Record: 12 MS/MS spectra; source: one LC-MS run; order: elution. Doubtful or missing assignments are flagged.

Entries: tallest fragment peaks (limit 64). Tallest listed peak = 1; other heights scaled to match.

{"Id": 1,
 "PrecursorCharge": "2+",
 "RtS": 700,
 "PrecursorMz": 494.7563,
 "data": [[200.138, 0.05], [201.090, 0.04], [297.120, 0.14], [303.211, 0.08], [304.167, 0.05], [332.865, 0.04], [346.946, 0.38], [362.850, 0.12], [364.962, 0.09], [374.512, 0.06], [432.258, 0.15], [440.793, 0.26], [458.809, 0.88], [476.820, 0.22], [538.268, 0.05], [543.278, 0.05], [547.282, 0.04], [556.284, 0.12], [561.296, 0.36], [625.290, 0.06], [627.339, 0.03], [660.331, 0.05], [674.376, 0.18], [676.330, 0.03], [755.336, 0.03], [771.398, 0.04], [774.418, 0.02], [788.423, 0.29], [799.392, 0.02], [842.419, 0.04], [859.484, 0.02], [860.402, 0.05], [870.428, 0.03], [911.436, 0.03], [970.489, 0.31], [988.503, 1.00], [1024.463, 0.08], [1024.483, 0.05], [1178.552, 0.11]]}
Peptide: EANLEERK
Assignment confidence: highly likely, 95%
Modifications: none
Elemental formula: C40H69N13O16
Error: -0.5 ppm
Fragment assignments:
303.211	y2
432.258	y3
561.296	y4
674.376	y5
788.423	y6
201.090	b2
543.278	y4-H2O
771.398	y6-NH3
297.120	b3-H2O
988.503	p

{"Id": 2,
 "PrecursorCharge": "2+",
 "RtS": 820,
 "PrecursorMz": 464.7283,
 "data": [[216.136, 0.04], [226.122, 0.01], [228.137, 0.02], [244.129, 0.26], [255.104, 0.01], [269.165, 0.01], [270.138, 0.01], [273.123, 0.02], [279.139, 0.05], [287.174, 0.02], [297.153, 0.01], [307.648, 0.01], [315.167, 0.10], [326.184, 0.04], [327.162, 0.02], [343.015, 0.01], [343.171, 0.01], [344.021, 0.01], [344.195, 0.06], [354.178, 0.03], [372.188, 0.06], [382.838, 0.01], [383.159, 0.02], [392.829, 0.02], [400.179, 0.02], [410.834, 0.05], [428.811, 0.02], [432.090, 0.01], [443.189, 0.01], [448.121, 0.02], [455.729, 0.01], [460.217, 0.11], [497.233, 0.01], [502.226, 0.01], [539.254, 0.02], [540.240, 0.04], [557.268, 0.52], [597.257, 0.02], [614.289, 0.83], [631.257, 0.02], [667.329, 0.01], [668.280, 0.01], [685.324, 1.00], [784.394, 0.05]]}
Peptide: unassigned

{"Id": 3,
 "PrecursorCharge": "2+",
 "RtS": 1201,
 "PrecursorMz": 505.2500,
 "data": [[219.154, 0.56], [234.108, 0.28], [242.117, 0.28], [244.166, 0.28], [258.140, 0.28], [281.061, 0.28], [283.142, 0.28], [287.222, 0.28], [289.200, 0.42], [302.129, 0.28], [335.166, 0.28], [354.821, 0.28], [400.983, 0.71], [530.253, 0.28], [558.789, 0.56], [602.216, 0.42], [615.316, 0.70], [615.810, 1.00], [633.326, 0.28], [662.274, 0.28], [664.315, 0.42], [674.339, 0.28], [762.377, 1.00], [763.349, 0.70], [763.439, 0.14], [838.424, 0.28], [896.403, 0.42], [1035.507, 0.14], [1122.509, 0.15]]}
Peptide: no peptide assigned

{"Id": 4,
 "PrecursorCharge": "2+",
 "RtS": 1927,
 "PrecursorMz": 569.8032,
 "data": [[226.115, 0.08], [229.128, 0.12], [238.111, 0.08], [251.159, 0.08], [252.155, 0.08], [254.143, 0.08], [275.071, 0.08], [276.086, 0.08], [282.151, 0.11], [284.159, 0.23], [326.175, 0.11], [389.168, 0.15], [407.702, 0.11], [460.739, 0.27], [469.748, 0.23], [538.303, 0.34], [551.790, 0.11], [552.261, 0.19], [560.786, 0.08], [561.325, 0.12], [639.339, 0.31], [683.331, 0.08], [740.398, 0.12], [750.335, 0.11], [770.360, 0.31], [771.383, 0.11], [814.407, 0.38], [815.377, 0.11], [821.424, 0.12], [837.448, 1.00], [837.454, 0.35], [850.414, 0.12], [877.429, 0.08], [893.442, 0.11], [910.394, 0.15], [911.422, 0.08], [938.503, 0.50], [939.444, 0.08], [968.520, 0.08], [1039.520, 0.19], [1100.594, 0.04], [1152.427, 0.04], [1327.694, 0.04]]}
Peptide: VTTPTTTVYR
Assignment confidence: more likely than not, 80%
Fragment assignments:
538.303	y4
639.339	y5
740.398	y6
837.448	y7
938.503	y8
469.748	y8++
460.739	y8-H2O++
284.159	b3-H2O

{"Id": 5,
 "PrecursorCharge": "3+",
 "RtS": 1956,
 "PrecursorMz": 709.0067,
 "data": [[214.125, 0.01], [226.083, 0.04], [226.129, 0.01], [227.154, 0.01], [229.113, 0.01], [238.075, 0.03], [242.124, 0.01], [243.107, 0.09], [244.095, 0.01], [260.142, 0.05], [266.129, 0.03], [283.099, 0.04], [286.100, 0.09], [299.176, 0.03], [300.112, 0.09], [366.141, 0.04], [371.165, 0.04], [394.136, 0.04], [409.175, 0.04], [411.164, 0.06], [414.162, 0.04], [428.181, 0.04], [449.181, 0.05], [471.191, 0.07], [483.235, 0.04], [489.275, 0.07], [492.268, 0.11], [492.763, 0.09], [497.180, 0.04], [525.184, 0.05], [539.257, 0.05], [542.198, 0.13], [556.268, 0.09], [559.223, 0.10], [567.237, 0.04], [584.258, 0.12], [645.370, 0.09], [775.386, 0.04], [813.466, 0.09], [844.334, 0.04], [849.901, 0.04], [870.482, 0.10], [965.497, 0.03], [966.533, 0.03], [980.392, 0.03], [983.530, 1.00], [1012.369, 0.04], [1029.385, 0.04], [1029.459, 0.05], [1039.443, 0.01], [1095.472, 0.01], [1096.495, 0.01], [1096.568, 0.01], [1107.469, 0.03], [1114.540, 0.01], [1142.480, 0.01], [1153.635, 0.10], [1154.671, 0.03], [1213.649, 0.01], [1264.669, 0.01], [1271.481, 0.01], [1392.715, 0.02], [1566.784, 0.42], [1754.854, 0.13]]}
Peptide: unassigned

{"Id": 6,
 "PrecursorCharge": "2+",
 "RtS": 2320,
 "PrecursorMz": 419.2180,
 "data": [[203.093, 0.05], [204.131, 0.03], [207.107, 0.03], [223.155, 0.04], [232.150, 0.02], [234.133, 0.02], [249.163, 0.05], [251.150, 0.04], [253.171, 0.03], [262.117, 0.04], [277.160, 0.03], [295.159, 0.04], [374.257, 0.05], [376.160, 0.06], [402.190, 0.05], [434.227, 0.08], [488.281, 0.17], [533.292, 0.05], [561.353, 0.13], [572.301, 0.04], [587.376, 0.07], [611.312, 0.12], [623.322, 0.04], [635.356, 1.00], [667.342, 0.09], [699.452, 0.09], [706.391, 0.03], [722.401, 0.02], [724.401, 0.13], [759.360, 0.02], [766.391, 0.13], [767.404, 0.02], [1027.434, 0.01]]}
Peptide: AMFNNLK
Assignment confidence: about even, 55%
Fragment assignments:
488.281	y4
635.356	y5
766.391	y6
262.117	internal FN
376.160	internal FNN
Likely co-fragmented peptide: IRPEDIVTEGK [z=3] - y4 434.227, y5 533.292, b5 611.312, b6 724.401

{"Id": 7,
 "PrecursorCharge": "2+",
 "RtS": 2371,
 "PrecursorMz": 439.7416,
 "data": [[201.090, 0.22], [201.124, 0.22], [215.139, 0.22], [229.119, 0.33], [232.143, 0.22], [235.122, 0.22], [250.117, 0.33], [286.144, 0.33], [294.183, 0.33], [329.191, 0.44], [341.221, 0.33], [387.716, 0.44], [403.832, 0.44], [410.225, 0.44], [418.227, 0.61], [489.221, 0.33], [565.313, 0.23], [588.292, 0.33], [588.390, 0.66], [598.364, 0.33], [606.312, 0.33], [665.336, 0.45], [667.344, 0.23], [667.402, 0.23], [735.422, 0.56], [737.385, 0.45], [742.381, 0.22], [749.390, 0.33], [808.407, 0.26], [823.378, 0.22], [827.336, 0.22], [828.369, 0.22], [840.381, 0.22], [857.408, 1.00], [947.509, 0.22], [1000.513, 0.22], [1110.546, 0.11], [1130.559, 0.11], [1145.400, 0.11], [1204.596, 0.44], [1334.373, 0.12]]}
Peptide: none found

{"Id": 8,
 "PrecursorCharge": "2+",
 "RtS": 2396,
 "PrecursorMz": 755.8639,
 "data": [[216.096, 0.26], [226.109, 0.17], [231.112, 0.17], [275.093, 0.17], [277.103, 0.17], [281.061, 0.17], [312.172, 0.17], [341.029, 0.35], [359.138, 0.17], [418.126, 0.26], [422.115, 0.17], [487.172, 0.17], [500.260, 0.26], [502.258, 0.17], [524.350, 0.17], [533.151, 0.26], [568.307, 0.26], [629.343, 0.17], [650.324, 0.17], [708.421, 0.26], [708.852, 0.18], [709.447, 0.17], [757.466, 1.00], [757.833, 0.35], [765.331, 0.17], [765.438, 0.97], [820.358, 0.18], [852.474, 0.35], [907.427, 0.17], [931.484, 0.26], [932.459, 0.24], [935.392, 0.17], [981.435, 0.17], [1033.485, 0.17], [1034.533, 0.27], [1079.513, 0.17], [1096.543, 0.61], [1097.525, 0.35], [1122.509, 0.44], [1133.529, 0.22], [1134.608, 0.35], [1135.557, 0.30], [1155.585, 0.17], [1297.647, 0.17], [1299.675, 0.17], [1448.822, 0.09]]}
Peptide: no peptide assigned

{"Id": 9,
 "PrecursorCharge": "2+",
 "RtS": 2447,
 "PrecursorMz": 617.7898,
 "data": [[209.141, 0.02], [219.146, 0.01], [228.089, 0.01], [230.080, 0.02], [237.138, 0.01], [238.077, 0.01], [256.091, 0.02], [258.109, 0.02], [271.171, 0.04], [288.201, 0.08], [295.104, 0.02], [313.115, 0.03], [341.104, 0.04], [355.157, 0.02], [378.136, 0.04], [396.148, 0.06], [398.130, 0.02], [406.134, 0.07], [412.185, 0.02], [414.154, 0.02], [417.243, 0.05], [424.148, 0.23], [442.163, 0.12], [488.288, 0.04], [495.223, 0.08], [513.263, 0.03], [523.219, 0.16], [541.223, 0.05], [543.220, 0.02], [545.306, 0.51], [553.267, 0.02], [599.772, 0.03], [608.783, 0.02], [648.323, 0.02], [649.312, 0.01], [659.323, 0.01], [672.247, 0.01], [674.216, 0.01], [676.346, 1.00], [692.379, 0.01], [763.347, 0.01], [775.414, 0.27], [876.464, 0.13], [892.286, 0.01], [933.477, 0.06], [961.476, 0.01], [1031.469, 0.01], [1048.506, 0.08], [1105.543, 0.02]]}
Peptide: EGAPGTLSSMER
Assignment confidence: about even, 50%
Fragment assignments:
1048.506	y10
1105.543	y11
553.267	y11++
258.109	b3
355.157	b4
412.185	b5
1031.469	y10-NH3
495.223	b6-H2O
608.783	p-H2O++

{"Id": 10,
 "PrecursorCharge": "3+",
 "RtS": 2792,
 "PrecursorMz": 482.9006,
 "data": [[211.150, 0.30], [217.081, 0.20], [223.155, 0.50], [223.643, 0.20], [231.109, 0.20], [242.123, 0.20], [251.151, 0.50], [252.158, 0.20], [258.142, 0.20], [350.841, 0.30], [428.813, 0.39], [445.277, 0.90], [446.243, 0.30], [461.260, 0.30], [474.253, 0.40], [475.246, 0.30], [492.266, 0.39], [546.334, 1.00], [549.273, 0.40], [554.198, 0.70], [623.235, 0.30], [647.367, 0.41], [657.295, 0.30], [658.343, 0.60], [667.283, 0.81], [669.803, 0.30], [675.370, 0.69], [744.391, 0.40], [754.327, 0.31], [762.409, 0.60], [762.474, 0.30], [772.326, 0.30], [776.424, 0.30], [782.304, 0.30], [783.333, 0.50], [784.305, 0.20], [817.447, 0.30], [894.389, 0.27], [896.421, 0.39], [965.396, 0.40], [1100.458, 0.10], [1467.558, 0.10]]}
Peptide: DMHSTLSETLQGK
Assignment confidence: highly likely, 90%
Modifications: none
Elemental formula: C59H99N17O23S
Error: -1.4 ppm
Protein match: Aspartyl beta-hydroxylase/Triadin domain-containing protein (GSONMT00037171001, A0A060WND2)
Organism: Oncorhynchus mykiss
Fragment assignments:
445.277	y4
546.334	y5
675.370	y6
762.409	y7
772.326	b7
658.343	y6-NH3
744.391	y7-H2O
554.198	b5-H2O
667.283	b6-H2O
754.327	b7-H2O

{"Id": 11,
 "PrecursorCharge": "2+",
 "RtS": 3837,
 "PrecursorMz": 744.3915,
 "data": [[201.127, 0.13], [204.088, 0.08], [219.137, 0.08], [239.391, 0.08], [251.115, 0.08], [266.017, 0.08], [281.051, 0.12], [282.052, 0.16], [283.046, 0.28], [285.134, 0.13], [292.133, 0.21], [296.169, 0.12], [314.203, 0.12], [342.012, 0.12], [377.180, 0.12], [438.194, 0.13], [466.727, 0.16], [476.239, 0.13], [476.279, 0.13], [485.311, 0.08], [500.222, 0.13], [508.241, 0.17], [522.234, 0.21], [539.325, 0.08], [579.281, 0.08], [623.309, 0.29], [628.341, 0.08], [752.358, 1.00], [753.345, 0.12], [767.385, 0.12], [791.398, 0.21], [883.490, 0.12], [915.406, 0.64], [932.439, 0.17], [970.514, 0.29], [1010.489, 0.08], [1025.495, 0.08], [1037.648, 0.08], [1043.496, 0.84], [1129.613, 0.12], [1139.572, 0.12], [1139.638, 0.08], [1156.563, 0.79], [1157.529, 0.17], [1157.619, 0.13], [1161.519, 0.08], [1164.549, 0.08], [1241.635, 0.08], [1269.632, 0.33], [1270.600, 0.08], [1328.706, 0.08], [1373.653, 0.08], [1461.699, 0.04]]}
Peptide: no confident match

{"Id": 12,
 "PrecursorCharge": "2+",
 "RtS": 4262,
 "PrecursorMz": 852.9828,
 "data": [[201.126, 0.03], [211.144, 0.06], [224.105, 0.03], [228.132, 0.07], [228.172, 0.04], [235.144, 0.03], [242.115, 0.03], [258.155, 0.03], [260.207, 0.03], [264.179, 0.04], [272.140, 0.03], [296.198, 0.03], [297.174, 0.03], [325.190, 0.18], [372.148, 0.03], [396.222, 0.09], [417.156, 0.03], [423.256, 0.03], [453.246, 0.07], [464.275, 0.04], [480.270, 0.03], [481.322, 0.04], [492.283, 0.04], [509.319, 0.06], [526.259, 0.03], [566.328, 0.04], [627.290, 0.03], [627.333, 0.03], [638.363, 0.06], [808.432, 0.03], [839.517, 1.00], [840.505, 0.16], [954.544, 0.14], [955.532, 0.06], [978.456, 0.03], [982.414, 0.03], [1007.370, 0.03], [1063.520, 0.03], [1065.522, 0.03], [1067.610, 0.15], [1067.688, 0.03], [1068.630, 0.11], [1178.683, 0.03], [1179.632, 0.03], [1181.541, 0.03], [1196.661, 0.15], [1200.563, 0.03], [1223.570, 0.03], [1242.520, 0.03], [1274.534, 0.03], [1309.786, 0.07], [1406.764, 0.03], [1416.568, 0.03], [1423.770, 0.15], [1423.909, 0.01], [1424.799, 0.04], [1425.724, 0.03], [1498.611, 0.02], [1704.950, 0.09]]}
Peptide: none found

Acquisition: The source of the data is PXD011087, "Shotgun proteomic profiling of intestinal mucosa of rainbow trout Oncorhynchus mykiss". Source organism: Oncorhynchus mykiss. Sample conditions: material: posterior intestinal mucosa; treatment: mock exposure (sterile tryptic soya broth); time: 3 days post exposure; extract: FASP tryptic digest. The digest was prepared with trypsin. Run on TripleTOF 5600.